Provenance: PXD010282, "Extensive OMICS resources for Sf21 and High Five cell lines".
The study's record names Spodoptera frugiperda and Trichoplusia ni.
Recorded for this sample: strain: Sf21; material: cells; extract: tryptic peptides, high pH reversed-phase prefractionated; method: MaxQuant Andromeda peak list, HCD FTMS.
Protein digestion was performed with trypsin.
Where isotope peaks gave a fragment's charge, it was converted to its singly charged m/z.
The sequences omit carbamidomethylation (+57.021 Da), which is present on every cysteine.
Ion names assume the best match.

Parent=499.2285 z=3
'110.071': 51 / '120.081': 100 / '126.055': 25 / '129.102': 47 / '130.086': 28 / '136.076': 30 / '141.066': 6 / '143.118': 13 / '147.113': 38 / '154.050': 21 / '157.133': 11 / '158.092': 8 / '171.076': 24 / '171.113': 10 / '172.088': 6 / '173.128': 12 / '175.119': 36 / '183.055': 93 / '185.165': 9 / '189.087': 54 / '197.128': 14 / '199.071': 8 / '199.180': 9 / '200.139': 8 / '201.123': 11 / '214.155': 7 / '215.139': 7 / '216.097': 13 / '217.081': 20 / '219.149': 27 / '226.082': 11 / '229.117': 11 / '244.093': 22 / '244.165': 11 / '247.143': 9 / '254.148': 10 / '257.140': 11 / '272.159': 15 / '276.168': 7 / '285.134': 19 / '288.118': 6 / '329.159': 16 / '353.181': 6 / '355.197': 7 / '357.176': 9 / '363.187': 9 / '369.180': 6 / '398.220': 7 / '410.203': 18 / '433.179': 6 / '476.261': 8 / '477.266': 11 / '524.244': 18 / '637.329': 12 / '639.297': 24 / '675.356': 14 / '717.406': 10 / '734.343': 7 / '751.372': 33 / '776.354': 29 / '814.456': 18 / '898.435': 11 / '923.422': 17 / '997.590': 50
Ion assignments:
| m/z | ion |
|---|---|
| 147.113 | y1 +K |
| 363.187 | y3 +TD |
| 639.297 | y5 +FE |
| 776.354 | y6 +H |
| 923.422 | y7 +F |
| 217.081 | b2 +SE |
| 129.102 | y1-H2O |
| 130.086 | y1-NH3 |
| 199.071 | b2-H2O |
| 189.087 | a2 |
| 357.176 | int NEL |
| 398.220 | int LFH |
| 110.071 | H immonium |
| 120.081 | F immonium |
Peptide call: SENELFHFETDK (confidence 99%)
Elemental formula: C66H94N16O24
Theoretical neutral mass: 1494.6627 Da
Matched intensity: 36%
Bond coverage: 6 of 11
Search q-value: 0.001
Order not shown by the fragments: S1-E2, N3-L5, F8-E9, T10-D11